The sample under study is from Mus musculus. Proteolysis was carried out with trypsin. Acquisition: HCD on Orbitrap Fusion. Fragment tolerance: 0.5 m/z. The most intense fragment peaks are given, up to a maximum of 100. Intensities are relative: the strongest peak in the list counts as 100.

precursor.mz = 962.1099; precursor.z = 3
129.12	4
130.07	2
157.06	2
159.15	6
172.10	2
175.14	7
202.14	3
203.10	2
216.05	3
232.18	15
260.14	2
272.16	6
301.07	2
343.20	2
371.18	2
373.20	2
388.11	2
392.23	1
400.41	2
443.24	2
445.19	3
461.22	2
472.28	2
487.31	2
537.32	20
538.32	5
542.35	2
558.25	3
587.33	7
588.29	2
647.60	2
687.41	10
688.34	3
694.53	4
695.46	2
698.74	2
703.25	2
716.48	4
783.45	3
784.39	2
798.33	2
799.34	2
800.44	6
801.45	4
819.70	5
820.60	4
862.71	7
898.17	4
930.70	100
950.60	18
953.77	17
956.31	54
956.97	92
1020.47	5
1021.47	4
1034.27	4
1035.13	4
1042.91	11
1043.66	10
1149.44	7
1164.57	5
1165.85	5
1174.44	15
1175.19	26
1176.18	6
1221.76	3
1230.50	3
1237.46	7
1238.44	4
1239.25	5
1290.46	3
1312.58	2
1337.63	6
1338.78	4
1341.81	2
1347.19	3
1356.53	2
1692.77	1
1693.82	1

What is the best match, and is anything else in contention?
QASRDLEQPSYRYEASSYTDQFSR (prob. 0.99)

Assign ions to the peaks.
y15^2 at 930.70, p-18^3 at 956.31, y4 at 537.32, b20^2 at 1174.44, y17^2 at 1042.91, b14^2 at 862.71, y1 at 175.14, b7 at 800.44, y4 M+1 at 538.32, b12^2 at 716.48, b5 at 558.25, y11 at 1290.46, y20^2 at 1221.76, y1-18 at 157.06, b4 at 443.24

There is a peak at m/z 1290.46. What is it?
What appears at m/z 1290.46 is y11, namely the last 11 residues (EASSYTDQFSR), charge 1+.

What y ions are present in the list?
y1, y4, y11, y15, y17 and y20.

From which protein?
Netrin receptor UNC5 (Tjp1, Q91YW2), residues 41 to 64.

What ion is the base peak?
Peak m/z 930.70 -> y15^2: the last 15 residues (SYRYEASSYTDQFSR), charge 2+.